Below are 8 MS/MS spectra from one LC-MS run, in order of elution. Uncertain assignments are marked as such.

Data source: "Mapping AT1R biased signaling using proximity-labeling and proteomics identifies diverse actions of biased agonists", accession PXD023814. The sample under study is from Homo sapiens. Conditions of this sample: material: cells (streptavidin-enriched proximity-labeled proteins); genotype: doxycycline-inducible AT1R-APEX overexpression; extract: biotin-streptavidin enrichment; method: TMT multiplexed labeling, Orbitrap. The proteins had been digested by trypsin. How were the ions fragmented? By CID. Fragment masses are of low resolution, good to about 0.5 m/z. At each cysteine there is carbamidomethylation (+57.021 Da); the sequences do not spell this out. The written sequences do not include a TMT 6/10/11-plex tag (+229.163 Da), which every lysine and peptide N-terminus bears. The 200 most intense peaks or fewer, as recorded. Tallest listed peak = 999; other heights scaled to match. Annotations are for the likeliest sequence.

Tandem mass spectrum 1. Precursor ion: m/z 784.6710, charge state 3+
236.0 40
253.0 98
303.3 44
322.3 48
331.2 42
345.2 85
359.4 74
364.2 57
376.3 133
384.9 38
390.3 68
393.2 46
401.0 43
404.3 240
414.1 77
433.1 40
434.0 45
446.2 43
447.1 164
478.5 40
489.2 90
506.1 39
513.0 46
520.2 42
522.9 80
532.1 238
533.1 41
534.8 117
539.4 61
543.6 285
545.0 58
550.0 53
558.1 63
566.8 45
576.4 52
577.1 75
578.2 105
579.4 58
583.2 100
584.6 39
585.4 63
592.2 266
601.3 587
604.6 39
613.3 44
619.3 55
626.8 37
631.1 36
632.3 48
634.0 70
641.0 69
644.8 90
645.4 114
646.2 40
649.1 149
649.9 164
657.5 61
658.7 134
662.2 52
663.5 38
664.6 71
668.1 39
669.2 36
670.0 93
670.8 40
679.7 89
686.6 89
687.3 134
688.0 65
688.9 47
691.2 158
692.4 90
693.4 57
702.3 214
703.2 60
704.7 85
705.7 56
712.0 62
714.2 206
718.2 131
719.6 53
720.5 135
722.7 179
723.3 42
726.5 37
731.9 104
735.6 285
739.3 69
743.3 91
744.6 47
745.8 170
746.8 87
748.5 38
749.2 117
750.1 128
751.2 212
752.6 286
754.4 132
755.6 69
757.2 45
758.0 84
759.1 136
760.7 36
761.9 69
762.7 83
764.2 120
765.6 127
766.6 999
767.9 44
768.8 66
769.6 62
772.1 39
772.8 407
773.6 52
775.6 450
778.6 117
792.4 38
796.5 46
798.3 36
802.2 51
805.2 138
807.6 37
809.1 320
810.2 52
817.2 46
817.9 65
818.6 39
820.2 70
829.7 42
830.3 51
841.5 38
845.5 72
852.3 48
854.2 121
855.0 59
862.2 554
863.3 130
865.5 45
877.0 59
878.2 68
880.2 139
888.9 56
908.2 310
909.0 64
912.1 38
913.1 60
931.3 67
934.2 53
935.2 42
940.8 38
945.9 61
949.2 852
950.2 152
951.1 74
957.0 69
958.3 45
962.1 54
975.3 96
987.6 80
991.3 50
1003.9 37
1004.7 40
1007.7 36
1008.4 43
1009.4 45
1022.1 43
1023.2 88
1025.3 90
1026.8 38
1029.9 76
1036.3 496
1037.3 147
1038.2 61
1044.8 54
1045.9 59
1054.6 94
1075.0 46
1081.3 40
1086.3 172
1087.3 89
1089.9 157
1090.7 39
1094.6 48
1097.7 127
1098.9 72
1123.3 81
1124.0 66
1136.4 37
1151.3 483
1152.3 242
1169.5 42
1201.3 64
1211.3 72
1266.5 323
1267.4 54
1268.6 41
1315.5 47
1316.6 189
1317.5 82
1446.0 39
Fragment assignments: 532.1 y4; 645.4 y5 +I; 805.2 y6 +C; 862.2 y7 +G; 949.2 y8 +S; 1086.3 y9 +H; 543.6 y9++; 1201.3 y10 +D; 601.3 y10++; 658.7 y11++ +N(+0.98); 722.7 y12++ +Q; 772.8 y13++ +V; 670.0 y17+++; 345.2 b1 +D; 489.2 b3 +SG; 649.1 b4 +C; 809.1 b5 +C; 908.2 b6 +V; 1036.3 b7 +Q; 1151.3 b8 +N(+0.98); 1266.5 b9 +D; 702.3 b10++ +H; 745.8 b11++ +S; 854.2 b13++ +GC; 1025.3 b16++ +IQT; 880.2 a6; 778.6 precursor-H2O+++; 533.1 y4 isotope; 810.2 b5 isotope; 863.3 y7 isotope; 909.0 b6 isotope; 950.2 y8 isotope; 1037.3 b7 isotope; 1087.3 y9 isotope; 1152.3 b8 isotope; 1267.4 b9 isotope
Assignment: DSGCCVQN(+0.98)DHSGCIQTQR (prob. 0.95)
Elemental formula: C87[13C]4H147N30[15N]O36S3
Precursor neutral mass: 2350.991 Da

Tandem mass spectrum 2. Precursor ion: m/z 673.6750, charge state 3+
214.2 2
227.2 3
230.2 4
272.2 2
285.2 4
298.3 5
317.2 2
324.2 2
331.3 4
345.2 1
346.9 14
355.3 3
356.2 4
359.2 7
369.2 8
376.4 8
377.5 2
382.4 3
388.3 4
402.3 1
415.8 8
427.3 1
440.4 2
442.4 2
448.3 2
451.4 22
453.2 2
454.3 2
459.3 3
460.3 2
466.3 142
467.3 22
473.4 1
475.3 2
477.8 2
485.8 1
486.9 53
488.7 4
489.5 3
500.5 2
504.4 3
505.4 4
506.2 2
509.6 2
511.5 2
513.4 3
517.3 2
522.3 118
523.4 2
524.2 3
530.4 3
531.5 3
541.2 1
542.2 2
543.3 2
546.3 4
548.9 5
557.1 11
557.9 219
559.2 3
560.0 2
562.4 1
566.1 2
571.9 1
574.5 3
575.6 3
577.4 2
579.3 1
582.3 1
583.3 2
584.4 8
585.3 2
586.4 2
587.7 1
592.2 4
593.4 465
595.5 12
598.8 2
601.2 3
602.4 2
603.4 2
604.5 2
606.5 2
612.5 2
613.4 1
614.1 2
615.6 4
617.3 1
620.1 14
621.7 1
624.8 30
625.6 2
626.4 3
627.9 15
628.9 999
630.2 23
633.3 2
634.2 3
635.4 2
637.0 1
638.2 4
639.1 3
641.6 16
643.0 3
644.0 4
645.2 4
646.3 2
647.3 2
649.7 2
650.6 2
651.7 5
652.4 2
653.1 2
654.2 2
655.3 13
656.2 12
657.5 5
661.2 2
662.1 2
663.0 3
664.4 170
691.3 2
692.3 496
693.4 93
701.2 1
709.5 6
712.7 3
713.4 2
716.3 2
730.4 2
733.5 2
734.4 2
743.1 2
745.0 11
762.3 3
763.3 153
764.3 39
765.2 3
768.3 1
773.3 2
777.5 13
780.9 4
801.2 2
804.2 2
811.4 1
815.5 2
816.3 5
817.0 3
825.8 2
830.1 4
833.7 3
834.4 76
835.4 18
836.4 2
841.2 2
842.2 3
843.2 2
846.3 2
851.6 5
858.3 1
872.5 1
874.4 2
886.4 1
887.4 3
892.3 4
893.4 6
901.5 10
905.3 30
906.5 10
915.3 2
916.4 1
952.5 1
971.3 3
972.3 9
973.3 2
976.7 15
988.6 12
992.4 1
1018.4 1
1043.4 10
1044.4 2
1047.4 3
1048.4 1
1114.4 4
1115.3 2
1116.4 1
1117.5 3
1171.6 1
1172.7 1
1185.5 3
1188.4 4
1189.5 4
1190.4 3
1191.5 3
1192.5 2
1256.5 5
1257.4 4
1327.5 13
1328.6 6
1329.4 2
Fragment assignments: 466.3 y4; 692.3 y6 +PE; 763.3 y7 +A; 834.4 y8 +A; 905.3 y9 +A; 451.4 b8++; 486.9 b9++ +A; 522.3 b10++ +A; 557.9 b11++ +A; 593.4 b12++ +A; 628.9 b13++ +A; 664.4 b14++ +A; 467.3 y4 isotope; 693.4 y6 isotope; 764.3 y7 isotope; 835.4 y8 isotope; 906.5 y9 isotope
Assignment: GDN(+0.98)QAGGAAAAAAAPEPPPR (prob. 0.60); or GDNQ(+0.98)AGGAAAAAAAPEPPPR (prob. 0.20); or something else (prob. 0.20)
Positional isomers that this scan does not fully resolve.
Precursor neutral mass: 2018.003 Da

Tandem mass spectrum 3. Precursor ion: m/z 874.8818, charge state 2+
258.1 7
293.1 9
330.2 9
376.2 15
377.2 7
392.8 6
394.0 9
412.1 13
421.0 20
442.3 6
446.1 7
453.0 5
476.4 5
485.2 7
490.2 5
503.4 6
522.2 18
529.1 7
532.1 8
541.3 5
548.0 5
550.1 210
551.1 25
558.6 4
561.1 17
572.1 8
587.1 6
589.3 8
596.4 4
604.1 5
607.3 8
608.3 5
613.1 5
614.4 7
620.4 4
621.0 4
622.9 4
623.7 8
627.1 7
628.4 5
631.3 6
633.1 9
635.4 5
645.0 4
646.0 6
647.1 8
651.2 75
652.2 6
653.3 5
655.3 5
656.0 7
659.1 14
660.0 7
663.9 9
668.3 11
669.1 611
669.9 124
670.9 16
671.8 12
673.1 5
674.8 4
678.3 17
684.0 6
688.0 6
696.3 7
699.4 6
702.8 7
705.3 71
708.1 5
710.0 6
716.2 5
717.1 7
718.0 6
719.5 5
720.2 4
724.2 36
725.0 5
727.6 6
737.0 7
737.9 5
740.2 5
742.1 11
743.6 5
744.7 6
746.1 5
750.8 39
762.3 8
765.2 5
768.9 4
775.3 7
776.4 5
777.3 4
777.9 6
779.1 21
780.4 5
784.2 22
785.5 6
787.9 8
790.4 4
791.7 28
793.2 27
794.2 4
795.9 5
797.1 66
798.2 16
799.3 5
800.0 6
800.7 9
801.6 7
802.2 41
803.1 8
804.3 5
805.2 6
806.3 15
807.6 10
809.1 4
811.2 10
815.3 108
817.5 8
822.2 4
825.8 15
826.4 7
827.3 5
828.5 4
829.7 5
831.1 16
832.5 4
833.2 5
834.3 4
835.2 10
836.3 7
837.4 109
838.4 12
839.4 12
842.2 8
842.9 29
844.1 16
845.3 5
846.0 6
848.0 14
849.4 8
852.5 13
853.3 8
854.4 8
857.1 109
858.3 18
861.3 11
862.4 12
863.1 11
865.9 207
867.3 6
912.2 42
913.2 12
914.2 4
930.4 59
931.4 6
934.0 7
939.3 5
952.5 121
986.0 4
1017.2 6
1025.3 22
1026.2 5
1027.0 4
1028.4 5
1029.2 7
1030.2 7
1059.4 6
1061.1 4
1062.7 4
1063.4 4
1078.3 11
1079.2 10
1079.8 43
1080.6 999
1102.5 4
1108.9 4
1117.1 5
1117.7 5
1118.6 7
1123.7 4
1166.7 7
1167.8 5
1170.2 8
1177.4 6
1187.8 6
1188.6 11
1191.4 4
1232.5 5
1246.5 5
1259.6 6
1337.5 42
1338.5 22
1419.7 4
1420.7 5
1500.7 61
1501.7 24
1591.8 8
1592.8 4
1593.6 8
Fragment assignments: 669.1 y5; 797.1 y6 +Q; 912.2 y7 +D; 1025.3 y8 +L; 724.2 b4; 837.4 b5 +L; 952.5 b6 +D; 1080.6 b7 +Q; 1337.5 b9 +PC; 1500.7 b10 +Y; 651.2 y5-H2O; 779.1 y6-H2O; 865.9 precursor-H2O++; 652.2 y5-H2O isotope; 669.9 y5 isotope; 725.0 b4 isotope; 798.2 y6 isotope; 838.4 b5 isotope; 913.2 y7 isotope; 1026.2 y8 isotope; 1338.5 b9 isotope; 1501.7 b10 isotope
Assignment: TDDYLDQPCYET (prob. 0.99)
Elemental formula: C72[13C]4H110N15[15N]O29S
Precursor neutral mass: 1747.749 Da

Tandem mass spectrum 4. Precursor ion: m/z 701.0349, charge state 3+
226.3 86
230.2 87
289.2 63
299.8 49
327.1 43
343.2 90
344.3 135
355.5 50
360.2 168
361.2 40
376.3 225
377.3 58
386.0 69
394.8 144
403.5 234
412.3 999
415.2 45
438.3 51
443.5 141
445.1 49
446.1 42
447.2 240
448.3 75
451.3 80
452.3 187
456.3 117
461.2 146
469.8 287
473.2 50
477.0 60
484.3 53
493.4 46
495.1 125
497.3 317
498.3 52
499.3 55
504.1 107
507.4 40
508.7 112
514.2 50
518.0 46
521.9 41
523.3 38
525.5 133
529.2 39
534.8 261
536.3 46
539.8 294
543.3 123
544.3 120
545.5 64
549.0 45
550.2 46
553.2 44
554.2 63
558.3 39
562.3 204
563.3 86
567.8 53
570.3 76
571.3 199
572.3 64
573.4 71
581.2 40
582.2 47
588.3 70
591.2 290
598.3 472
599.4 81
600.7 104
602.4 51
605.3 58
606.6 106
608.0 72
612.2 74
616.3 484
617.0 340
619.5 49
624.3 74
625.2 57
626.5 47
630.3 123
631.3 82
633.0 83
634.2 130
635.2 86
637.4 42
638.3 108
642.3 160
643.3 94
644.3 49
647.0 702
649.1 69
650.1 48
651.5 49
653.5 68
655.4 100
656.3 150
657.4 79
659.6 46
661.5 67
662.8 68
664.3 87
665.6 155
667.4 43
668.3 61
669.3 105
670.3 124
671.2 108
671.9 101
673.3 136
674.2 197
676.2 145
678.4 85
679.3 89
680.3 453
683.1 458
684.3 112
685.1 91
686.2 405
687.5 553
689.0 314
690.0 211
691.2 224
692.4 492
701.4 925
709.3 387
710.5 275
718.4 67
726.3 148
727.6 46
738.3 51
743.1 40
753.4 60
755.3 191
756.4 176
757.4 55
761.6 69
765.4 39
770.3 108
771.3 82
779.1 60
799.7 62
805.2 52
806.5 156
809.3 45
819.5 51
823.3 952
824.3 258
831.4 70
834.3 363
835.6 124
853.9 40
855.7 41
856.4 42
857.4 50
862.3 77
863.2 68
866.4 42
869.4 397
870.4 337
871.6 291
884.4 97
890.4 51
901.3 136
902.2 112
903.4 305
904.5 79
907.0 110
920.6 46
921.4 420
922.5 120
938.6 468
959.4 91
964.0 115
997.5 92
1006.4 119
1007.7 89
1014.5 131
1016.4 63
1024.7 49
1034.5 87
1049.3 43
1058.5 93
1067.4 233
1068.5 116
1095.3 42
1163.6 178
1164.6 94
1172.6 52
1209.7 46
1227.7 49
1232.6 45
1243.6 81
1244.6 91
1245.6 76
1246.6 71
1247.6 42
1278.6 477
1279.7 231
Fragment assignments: 289.2 y2 +NR; 360.2 y3 +A; 497.3 y4 +H; 598.3 y5 +T; 726.3 y6 +Q; 823.3 y7 +P; 412.3 y7++; 938.6 y8 +D; 469.8 y8++; 1067.4 y9 +E; 634.2 y11++ +SL; 343.2 b1 +L; 456.3 b2 +L; 543.3 b3 +S; 630.3 b4 +S; 687.5 b5 +G; 834.3 b6 +F; 921.4 b7 +S; 1034.5 b8 +L; 1163.6 b9 +E; 1278.6 b10 +D; 907.0 b15++; 964.0 b16++ +N; 361.2 y3 isotope; 498.3 y4 isotope; 599.4 y5 isotope; 824.3 y7 isotope; 922.5 b7 isotope; 1068.5 y9 isotope; 1164.6 b9 isotope; 1279.7 b10 isotope
Assignment: LLSSGFSLEDPQTHANR (prob. 0.99)
Elemental formula: C88[13C]4H146N25[15N]O30
Precursor neutral mass: 2100.083 Da

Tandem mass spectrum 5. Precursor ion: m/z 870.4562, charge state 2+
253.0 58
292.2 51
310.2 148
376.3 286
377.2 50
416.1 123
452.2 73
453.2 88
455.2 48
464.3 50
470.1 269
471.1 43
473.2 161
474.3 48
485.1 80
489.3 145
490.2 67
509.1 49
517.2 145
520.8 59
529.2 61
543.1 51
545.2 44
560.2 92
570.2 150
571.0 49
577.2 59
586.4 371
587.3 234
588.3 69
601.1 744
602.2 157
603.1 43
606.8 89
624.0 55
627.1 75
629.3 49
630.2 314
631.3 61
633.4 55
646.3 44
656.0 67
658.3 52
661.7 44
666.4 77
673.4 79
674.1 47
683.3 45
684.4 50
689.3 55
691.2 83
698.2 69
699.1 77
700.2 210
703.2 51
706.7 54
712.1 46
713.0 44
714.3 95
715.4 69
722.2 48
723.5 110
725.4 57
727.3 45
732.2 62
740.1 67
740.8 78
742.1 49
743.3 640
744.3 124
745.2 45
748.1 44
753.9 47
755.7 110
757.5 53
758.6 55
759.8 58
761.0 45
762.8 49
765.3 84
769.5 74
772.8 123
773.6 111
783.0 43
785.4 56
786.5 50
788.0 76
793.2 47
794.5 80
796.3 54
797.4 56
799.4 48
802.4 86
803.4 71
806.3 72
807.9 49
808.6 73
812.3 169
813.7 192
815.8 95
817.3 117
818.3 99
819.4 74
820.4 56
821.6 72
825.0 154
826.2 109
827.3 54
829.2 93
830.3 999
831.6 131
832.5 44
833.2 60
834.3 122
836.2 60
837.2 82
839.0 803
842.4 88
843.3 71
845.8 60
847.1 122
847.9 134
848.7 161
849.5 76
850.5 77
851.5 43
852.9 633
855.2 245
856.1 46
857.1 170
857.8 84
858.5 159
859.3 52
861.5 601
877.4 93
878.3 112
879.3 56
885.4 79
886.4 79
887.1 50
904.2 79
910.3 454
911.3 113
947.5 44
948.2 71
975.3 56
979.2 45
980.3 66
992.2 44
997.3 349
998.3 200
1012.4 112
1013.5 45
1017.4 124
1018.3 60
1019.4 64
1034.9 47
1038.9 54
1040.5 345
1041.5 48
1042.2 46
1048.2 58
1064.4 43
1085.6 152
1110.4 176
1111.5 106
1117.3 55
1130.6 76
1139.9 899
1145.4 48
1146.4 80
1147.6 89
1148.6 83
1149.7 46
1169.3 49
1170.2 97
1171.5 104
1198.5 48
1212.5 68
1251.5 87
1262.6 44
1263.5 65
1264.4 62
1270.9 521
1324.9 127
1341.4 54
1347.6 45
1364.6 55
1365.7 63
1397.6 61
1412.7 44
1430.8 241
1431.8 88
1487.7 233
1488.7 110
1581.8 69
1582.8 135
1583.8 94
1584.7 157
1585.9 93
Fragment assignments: 253.0 y2 +PH; 310.2 y3 +G; 470.1 y4 +C; 601.1 y5 +M; 700.2 y6 +V; 910.3 y8 +PL; 997.3 y9 +S; 1110.4 y10 +L; 416.1 b2 +GE; 517.2 b3 +T; 630.2 b4 +L; 743.3 b5 +L; 830.3 b6 +S; 1040.5 b8 +PL; 1430.8 b11 +VMC; 1487.7 b12 +G; 1584.7 b13 +P; 725.4 b5-H2O; 812.3 b6-H2O; 1412.7 b11-H2O; 489.3 a3; 802.4 a6; 861.5 precursor-H2O++; 471.1 y4 isotope; 631.3 b4 isotope; 744.3 b5 isotope; 911.3 y8 isotope; 998.3 y9 isotope; 1041.5 b8 isotope; 1111.5 y10 isotope; 1431.8 b11 isotope; 1488.7 b12 isotope; 1585.9 b13 isotope
Assignment: GETLLSPLVMCGPH (prob. 0.99)
Elemental formula: C73[13C]4H127N18[15N]O22S2
Precursor neutral mass: 1738.898 Da

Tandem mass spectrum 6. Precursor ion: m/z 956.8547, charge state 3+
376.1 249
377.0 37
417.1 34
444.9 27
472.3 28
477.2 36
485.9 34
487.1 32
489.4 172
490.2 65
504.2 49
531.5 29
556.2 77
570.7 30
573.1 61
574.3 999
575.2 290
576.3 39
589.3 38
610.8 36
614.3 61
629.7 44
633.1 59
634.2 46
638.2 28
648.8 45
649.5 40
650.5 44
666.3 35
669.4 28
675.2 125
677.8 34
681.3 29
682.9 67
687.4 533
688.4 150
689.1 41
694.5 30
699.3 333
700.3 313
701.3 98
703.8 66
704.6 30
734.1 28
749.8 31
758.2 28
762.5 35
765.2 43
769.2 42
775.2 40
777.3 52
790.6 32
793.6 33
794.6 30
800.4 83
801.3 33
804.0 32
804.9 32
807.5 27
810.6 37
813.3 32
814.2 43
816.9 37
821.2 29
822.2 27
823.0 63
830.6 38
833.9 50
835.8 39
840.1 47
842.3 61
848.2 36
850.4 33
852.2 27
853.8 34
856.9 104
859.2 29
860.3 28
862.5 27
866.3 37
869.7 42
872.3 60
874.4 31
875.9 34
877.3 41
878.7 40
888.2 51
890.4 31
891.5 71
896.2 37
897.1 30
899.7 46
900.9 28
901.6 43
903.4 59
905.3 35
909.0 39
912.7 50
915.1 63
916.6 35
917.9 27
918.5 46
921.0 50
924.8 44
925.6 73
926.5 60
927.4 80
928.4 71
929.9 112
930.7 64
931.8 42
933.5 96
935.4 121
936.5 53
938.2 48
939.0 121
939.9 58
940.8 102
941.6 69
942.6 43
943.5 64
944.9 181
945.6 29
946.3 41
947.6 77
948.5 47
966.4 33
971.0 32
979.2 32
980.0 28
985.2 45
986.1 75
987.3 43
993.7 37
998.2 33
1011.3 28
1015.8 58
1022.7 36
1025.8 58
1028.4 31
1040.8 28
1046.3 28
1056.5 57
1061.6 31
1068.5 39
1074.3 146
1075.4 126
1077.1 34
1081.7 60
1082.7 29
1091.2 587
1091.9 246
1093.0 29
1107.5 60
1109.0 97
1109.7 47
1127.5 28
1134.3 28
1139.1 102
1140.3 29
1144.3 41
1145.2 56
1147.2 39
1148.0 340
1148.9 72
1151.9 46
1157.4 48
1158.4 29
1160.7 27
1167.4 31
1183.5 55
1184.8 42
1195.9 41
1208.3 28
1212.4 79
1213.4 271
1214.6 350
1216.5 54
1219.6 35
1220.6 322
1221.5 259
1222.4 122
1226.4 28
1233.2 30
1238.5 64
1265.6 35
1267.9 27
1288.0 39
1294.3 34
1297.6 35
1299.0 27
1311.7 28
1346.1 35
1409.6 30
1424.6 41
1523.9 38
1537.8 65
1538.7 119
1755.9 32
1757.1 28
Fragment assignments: 376.1 y1 +K; 477.2 y2 +T; 574.3 y3 +P; 687.4 y4 +L; 800.4 y5 +I; 944.9 y15++; 1139.1 y19++; 777.3 b5; 1107.5 b8 +SDQ; 1220.6 b9 +L; 1537.8 b12 +PGY; 1091.2 b18++; 1148.0 b19++ +L; 575.2 y3 isotope; 688.4 y4 isotope; 801.3 y5 isotope; 1221.5 b9 isotope
Assignment: FTIADSDQLPGYSVETNILPTK at M+1 (prob. 0.98)
Elemental formula: C124[13C]8H209N27[15N]2O41
Precursor neutral mass: 2867.542 Da (M+1 peak)

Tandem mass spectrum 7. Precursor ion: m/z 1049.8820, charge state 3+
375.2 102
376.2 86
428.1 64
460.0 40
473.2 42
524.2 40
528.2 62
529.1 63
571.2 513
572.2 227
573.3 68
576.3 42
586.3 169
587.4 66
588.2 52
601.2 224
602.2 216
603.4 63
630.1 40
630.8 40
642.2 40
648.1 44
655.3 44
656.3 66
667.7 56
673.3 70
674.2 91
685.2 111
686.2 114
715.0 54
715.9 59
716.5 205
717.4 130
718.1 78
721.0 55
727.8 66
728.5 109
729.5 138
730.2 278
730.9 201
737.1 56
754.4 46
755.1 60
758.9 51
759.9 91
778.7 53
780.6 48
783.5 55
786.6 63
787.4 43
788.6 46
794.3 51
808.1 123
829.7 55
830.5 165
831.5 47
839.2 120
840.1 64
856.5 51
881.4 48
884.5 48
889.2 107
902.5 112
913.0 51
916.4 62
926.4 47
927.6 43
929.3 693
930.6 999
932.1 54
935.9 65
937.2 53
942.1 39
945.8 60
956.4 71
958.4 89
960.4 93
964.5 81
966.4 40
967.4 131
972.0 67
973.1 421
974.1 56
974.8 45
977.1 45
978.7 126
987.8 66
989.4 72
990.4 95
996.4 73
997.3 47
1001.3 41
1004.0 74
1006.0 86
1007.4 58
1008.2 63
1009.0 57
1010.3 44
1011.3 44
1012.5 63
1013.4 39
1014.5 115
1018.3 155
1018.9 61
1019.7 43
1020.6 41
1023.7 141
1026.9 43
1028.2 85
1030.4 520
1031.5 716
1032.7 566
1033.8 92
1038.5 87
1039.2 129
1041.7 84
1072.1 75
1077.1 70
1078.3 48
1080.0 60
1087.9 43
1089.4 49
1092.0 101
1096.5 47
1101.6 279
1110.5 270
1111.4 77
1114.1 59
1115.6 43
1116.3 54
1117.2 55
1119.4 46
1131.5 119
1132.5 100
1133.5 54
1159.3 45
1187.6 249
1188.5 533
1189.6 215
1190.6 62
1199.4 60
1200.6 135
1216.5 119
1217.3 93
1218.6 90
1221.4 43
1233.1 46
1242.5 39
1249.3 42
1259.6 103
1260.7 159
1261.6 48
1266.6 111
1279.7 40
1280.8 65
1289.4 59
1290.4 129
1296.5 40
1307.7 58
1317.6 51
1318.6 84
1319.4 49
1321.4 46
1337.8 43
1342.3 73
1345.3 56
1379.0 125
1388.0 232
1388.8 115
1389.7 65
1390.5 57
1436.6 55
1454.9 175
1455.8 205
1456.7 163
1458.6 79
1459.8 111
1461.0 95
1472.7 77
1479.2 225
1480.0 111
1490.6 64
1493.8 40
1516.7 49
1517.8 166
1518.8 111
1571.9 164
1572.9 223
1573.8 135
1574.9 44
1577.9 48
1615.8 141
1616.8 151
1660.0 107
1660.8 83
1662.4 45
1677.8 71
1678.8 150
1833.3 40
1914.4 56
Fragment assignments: 375.2 y3 +TVR; 571.2 y5 +PV; 686.2 y6 +N(+0.98); 930.6 y8 +PF; 1031.5 y9 +T; 1318.6 y11 +TW; 1388.0 y25++; 473.2 b3 +SGV; 586.3 b4 +I; 673.3 b5 +S; 1018.3 b8 +DTE; 1131.5 b9 +L; 1259.6 b10 +Q; 1458.6 b12 +QA; 1571.9 b13 +L; 1014.5 y9-NH3; 1200.6 y10-NH3; 572.2 y5 isotope; 587.4 b4 isotope; 1032.7 y9 isotope; 1132.5 b9 isotope; 1319.4 y11 isotope
Assignment: SGVISDTELQQALSNGTWTPFN(+0.98)PVTVR (prob. 0.65); or SGVISDTELQ(+0.98)QALSNGTWTPFNPVTVR (prob. 0.10); or SGVISDTELQQALSN(+0.98)GTWTPFNPVTVR (prob. 0.05); or SGVISDTELQQALSNGTWTPFNPVTVR at M+1 (prob. 0.05)
Precursor neutral mass: 3146.624 Da

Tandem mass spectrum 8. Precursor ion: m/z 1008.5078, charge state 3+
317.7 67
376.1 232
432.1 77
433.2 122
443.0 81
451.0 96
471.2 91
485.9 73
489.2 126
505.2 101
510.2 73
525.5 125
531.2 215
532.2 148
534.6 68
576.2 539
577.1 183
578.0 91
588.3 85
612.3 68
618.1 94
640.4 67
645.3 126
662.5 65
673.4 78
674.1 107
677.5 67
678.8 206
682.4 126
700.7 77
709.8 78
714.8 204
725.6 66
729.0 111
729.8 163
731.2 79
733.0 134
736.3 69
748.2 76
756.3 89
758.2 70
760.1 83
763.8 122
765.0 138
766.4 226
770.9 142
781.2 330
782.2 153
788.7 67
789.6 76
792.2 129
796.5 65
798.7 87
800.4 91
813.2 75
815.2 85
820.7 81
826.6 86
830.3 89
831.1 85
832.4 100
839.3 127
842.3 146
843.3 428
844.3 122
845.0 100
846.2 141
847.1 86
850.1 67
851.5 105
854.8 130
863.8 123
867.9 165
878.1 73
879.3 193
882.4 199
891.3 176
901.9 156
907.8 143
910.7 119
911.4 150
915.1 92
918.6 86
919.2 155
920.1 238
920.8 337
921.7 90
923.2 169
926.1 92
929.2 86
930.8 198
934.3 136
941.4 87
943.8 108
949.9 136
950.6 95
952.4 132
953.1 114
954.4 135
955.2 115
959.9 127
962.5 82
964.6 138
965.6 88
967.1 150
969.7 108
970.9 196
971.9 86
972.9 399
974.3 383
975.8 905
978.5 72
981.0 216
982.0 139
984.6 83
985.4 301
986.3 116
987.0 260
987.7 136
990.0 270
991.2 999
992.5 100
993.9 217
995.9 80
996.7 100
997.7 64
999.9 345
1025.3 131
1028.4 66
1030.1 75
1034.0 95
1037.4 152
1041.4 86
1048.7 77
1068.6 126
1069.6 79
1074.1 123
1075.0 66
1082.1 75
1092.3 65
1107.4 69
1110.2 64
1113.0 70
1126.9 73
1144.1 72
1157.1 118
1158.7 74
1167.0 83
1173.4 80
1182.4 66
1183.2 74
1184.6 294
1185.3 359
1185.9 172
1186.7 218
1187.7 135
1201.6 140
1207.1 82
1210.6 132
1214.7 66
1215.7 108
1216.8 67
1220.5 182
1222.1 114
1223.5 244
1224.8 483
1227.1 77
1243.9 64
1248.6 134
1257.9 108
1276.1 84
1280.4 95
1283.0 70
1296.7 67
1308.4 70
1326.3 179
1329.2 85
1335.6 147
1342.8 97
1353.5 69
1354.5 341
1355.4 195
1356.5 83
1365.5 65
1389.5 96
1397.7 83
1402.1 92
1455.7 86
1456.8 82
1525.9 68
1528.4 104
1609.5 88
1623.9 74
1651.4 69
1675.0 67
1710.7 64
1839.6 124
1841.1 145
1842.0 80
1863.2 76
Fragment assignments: 432.1 y4; 531.2 y5 +V; 781.2 y7 +HL; 882.4 y8 +T; 1068.6 y9 +W; 1296.7 y11 +LD; 920.1 y17++; 576.2 b3 +CAD; 843.3 b6 +PGL; 974.3 b7 +M; 1184.6 b9 +PL; 920.8 b16++; 1335.6 y12-H2O; 433.2 a2; 577.1 b3 isotope; 782.2 y7 isotope; 844.3 b6 isotope; 1069.6 y9 isotope
Assignment: CADPGLMPLPDTATGLDWTHLVDAAR at M+1 (prob. 0.70); or something else (prob. 0.30)
Precursor neutral mass: 3022.502 Da (M+1 peak)